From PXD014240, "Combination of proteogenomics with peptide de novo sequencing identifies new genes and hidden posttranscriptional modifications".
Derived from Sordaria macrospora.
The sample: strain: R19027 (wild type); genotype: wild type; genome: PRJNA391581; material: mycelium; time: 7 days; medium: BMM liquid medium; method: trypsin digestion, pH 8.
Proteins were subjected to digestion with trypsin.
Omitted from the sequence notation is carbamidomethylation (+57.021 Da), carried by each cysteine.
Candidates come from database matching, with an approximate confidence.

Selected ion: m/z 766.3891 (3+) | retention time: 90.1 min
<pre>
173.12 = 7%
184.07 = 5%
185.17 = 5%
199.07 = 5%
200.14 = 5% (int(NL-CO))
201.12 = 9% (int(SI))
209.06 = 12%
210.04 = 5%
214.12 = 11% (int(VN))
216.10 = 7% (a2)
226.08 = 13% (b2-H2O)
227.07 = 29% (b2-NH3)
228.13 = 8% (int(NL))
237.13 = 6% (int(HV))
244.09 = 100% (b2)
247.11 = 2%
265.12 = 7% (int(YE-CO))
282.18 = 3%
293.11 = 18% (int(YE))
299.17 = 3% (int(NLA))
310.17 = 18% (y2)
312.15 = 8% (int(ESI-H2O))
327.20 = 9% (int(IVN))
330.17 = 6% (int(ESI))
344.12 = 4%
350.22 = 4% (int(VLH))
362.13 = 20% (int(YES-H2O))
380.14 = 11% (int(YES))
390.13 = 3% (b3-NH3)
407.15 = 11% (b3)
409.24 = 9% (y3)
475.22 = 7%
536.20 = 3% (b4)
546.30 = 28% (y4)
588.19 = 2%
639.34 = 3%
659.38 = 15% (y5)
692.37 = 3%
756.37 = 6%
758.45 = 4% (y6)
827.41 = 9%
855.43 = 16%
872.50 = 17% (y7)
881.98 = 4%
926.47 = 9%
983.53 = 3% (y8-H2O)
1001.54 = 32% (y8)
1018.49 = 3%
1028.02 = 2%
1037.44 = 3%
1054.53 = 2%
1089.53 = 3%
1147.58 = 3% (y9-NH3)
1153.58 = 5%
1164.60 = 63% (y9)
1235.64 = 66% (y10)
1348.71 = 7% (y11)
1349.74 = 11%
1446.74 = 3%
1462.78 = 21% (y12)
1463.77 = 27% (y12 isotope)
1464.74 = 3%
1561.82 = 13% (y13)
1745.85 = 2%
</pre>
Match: DQYESIVNLAYENVLHVYK [99%]
PTMs: none
Elemental formula: C105H157N25O33
Calculated monoisotopic mass: 2296.1376 Da
Error: +3.4 ppm
Matched intensity: 81%
Protein: SEC7 domain-containing protein (SMACR_09048, A0A8S8ZE57)
Position in protein: 1250-1268
Measured neutral mass: 2296.145 Da